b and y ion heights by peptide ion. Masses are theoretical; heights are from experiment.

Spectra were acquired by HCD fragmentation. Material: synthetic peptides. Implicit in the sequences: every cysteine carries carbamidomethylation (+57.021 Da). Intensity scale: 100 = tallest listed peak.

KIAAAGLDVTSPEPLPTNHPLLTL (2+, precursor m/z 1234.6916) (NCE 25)
1118.620 ... 100 b22++
1005.573 ... 57 y9
1027.578 ... 51 b11
839.499 ... 49 b9
1169.144 ... 47 b23++
556.370 ... 44 y5
740.430 ... 44 b8
940.546 ... 40 b10
1062.078 ... 40 b21++
625.403 ... 33 b7
1215.710 ... 30 y11
1441.805 ... 28 y13
957.010 ... 22 b19++
1253.674 ... 22 b13
455.298 ... 21 b5
1114.102 ... 12 y22++
512.319 ... 11 b6
1463.810 ... 11 b15
384.261 ... 9 b4
693.429 ... 9 y6
1528.837 ... 6 y14
313.223 ... 4 b3
1043.065 ... 4 y20++
1629.885 ... 4 y15
807.472 ... 3 y7

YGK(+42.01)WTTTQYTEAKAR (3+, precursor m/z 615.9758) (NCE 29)
391.198 ... 100 b3
728.365 ... 87 y12++
635.325 ... 80 y11++
675.378 ... 57 y6
838.442 ... 53 y7
584.801 ... 35 y10++
841.928 ... 26 y14++
574.331 ... 25 y5
534.278 ... 23 y9++
445.288 ... 21 y4
1067.548 ... 19 y9
813.418 ... 18 y13++
966.500 ... 18 y8
1168.596 ... 13 y10
577.277 ... 11 b4
175.119 ... 10 y1
246.156 ... 10 y2
338.193 ... 10 y6++
419.725 ... 10 y7++
221.092 ... 9 b2
1269.643 ... 9 y11
374.251 ... 8 y3
483.754 ... 8 y8++
1008.479 ... 8 b8
678.325 ... 7 b5
779.372 ... 3 b6
223.148 ... 2 y4++

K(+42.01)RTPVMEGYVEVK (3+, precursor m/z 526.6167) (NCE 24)
624.383 ... 100 b5
694.377 ... 68 y6
823.420 ... 57 y7
954.460 ... 44 y8
755.423 ... 32 b6
477.734 ... 25 y8++
442.737 ... 20 b7++
312.695 ... 19 b5++
637.356 ... 13 y5
263.161 ... 12 b4++
375.224 ... 11 y3
378.215 ... 11 b6++
474.292 ... 11 y4
246.181 ... 8 y2
428.262 ... 7 b3
471.247 ... 7 b8++
941.487 ... 7 b8
147.113 ... 4 y1
412.213 ... 3 y7++
527.268 ... 3 y9++
884.466 ... 3 b7
319.181 ... 2 y5++
552.779 ... 2 b9++
666.834 ... 2 b11++
1053.529 ... 1 y9